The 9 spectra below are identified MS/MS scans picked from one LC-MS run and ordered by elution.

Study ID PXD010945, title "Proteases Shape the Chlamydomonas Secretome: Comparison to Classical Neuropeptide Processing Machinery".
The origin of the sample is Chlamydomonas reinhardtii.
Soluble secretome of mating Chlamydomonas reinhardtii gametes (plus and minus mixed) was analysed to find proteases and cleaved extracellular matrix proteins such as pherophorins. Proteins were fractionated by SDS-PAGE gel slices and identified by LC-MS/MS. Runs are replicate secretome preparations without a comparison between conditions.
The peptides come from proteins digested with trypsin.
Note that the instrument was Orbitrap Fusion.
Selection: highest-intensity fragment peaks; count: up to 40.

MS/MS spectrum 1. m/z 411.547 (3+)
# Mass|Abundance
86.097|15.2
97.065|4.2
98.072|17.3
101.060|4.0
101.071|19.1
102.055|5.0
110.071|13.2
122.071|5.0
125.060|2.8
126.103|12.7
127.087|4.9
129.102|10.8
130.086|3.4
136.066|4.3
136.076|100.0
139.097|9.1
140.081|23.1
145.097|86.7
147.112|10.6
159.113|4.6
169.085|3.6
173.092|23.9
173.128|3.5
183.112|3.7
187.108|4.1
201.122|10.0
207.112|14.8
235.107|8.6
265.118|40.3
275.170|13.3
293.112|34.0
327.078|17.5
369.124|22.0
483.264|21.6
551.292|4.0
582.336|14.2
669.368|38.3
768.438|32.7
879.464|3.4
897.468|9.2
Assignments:
102.055  Imm-E
110.071  Imm-H
129.102  y1-H2O
130.086  y1-NH3
136.076  Imm-Y
145.097  a2
147.112  y1
159.113  internal VS-CO
173.092  b2
187.108  internal VS
201.122  y2-NH3
207.112  internal AY-CO
235.107  internal AY
265.118  internal YE-CO
275.170  y3
293.112  internal YE
483.264  y5
582.336  y6
669.368  y7
768.438  y8
879.464  y9-H2O
897.468  y9
Possible identities:
- TAYEVSVAHGAK (0.99)
Molecular formula: C54H85N15O18; Bonds covered: 8 of 11; Residues whose order the peaks leave open: T1-A2, A8-H9, G10-A11

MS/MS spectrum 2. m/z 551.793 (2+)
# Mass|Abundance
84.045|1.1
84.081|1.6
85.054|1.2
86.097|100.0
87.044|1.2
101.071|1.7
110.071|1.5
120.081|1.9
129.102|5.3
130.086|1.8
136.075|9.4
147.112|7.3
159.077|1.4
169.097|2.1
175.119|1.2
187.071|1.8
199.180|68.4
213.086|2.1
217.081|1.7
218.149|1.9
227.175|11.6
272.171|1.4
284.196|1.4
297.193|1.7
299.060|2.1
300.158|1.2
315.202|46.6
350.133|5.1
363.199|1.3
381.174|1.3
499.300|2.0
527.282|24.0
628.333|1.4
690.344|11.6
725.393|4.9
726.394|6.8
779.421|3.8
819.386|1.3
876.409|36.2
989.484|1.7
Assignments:
84.045  Imm-E-H2O
84.081  Imm-K-NH3
86.097  Imm-L/I
129.102  y1-H2O
130.086  y1-NH3
136.075  Imm-Y
147.112  y1
159.077  internal GE-CO
169.097  internal PA
187.071  internal GE
199.180  a2
213.086  internal PD
218.149  y2
227.175  b2
284.196  b3
297.193  y3-H2O
315.202  y3
350.133  internal GEY
381.174  internal PDPA
527.282  y5
690.344  y6
819.386  y7
876.409  y8
989.484  y9
Possible identities:
- LIGEYPDPAK (0.99)
Molecular formula: C51H79N11O16; Bonds covered: 8 of 9; Residues whose order the peaks leave open: P6-D7

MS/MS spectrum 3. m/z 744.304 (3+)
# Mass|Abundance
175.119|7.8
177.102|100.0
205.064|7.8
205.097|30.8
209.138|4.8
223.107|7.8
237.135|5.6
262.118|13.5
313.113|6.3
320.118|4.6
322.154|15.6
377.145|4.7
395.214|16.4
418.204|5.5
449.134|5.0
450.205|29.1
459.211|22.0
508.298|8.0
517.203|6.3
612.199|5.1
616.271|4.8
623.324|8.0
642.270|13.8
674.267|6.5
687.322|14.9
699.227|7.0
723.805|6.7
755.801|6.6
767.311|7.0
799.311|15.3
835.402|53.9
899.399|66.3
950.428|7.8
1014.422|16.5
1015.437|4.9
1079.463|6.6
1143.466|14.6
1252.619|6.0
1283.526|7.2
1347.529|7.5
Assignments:
175.119  y1
177.102  a2
205.064  internal GM(+15.99)
205.097  b2
262.118  b3
322.154  y2
377.145  b4
395.214  y3-CH4SO
418.204  y7-CH4SO 2+
449.134  internal GM(+15.99)ED
450.205  y7 2+
459.211  y3
508.298  y4-CH4SO
517.203  b6-H2O
616.271  b7-H2O
623.324  y5-CH4SO
642.270  y11-CH4SO 2+
674.267  y11 2+
687.322  y5
755.801  y12 2+
767.311  y13-CH4SO 2+
799.311  y13 2+
835.402  y7-CH4SO
899.399  y7
950.428  y8-CH4SO
1014.422  y8
1143.466  y9
1283.526  y11-CH4SO
1347.529  y11
Possible identities:
- GFGDGTVSYGM(+15.99)EDPDDIHM(+15.99)R (0.99)
Molecular formula: C92H135N25O36S2; Bonds covered: 13 of 19; Residues whose order the peaks leave open: G1-F2, G5-V7, G10-M11, P14-D15, D16-I17

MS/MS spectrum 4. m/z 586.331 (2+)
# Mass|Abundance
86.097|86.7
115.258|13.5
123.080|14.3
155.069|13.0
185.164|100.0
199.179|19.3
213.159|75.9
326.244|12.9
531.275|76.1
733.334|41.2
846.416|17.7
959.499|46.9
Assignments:
86.097  Imm-L/I
185.164  a2
213.159  b2
326.244  b3
531.275  y5
733.334  y7
846.416  y8
959.499  y9
Possible identities:
- VLLISDPTADK (0.90)
Molecular formula: C52H90N12O18; Bonds covered: 4 of 10; Residues whose order the peaks leave open: V1-L2, S5-D6, P7-K11

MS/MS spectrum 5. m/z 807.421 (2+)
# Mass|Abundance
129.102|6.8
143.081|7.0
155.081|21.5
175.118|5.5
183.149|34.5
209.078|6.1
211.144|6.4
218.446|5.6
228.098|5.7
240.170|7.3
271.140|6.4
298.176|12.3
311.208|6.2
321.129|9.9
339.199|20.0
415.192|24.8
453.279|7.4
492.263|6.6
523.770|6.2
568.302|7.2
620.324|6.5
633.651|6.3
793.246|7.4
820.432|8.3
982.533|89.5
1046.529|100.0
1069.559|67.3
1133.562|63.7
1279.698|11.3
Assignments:
143.081  b2
175.118  y1
271.140  b4
298.176  internal PIS
492.263  y4
523.770  y9 2+
568.302  b7
620.324  y5
820.432  y7
982.533  y9-CH4SO
1046.529  y9
1069.559  y10-CH4SO
1133.562  y10
1279.698  y12-CH4SO
Possible identities:
- AAAGPISPETVQGLM(+15.99)R (0.99)
Molecular formula: C68H116N20O23S; Bonds covered: 8 of 15; Residues whose order the peaks leave open: A3-G4, P5-I6, P8-E9, T10-V11, G13-M15

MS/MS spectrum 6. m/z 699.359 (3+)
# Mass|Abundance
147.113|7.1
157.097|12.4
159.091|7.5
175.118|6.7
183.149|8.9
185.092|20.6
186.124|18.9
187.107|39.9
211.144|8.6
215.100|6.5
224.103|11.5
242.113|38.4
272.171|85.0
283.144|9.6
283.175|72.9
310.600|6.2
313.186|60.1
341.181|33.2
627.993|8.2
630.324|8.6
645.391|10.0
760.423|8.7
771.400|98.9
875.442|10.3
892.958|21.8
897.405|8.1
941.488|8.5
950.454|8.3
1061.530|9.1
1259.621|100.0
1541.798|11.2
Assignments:
147.113  y1
157.097  internal GV
159.091  Imm-W
185.092  internal PS
186.124  internal GK
187.107  a2
215.100  b2
224.103  internal PSG-H2O
242.113  internal PSG
283.175  internal PGK
341.181  internal VPSG
627.993  y18 3+
630.324  y11 2+
645.391  y6
760.423  y7
771.400  y14 2+
875.442  y8
892.958  y17 2+
941.488  y18 2+
1061.530  y9
1259.621  y11
1541.798  y14
Possible identities:
- DVPSGVPGKPTWDDLANSLK (0.90)
Molecular formula: C93H146N24O31; Bonds covered: 9 of 19; Residues whose order the peaks leave open: D1-V2, S4-V6, P7-K9, P10-T11, L15-L19

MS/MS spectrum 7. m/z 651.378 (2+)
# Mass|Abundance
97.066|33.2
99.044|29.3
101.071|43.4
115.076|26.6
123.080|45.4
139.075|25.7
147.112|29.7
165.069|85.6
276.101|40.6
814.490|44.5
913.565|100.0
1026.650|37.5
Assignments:
101.071  Imm-Q
147.112  y1
276.101  b2
814.490  y8
913.565  y9
1026.650  y10
Possible identities:
- M(+15.99)QLVLELALGAK (0.90)
Molecular formula: C58H104N14O17S; Bonds covered: 4 of 11; Residues whose order the peaks leave open: M1-Q2, L5-A11

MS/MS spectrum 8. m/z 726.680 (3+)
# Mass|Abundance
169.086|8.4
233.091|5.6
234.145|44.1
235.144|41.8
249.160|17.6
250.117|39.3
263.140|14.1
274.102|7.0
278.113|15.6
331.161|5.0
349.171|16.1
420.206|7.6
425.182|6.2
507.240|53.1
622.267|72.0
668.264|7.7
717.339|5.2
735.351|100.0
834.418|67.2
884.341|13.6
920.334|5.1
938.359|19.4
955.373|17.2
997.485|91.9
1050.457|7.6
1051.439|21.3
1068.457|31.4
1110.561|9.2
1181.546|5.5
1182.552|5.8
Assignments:
234.145  y2
235.144  internal YV-CO
250.117  a2
263.140  internal YV
274.102  internal DSA
278.113  b2
331.161  y3-H2O
349.171  y3
420.206  y4
425.182  b3
507.240  y5
622.267  y6
668.264  b5
717.339  y7-H2O
735.351  y7
834.418  y8
884.341  b7
938.359  b8-NH3
955.373  b8
997.485  y9
1050.457  b9-H2O
1051.439  b9-NH3
1068.457  b9
1110.561  y10
1181.546  b10
1182.552  b10 iso1
Possible identities:
- NYFDQTDALIYVIDSADSK (0.99)
Molecular formula: C97H144N22O35; Bonds covered: 14 of 18; Residues whose order the peaks leave open: N1-Y2, D4-Q5, T6-D7, S18-K19

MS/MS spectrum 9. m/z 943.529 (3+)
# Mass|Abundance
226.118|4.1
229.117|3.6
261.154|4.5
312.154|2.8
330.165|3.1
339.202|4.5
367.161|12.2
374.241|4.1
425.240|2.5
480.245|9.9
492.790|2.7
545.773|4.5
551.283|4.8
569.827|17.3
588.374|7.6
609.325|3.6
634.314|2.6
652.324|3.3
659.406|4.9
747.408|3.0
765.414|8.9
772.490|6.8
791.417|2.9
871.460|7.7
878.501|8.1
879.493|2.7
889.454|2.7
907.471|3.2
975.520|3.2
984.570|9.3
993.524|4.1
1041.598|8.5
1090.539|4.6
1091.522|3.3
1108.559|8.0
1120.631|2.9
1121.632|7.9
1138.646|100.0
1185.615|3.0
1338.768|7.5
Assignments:
229.117  b2
261.154  y2
312.154  internal DLT-H2O
330.165  internal DLT
367.161  internal PGPD
374.241  y3
425.240  b4-H2O
480.245  internal PGPDI
492.790  y9 2+
551.283  internal PGPDIA
569.827  y11 2+
588.374  y5
659.406  y6
772.490  y7
889.454  b8-H2O
907.471  b8
984.570  y9
1041.598  y10
1090.539  b10-H2O
1091.522  b10-NH3
1108.559  b10
1120.631  y11-H2O
1121.632  y11-NH3
1138.646  y11
1338.768  y13
Possible identities:
- LDLTTTYVNSLLGVSLPGPDIATLLNK (0.90)
Molecular formula: C128H214N30O41; Bonds covered: 12 of 26; Residues whose order the peaks leave open: L1-D2, L3-V8, N9-S10, L11-V14, S15-L16, P19-D20, T23-L24, N26-K27